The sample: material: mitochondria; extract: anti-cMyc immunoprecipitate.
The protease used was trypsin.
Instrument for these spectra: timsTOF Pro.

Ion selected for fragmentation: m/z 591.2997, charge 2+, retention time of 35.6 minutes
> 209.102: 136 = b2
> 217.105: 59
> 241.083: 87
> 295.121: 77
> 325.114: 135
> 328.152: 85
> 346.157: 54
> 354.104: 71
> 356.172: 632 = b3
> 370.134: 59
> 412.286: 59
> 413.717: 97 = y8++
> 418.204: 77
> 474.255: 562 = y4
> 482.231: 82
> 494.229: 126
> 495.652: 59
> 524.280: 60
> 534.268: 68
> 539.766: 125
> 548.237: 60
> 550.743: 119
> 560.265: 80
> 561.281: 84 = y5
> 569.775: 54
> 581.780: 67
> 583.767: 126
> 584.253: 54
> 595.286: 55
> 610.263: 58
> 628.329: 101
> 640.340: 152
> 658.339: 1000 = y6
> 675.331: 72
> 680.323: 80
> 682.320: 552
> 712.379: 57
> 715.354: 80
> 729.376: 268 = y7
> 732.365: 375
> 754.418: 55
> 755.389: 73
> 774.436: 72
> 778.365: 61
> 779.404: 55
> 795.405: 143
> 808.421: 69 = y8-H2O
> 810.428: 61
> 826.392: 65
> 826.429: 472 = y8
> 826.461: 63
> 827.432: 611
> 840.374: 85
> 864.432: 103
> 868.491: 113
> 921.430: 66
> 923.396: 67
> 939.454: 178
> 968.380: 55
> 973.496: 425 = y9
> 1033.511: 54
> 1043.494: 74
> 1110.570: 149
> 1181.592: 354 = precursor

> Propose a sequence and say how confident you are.
  AHFPAPSPETK | 99%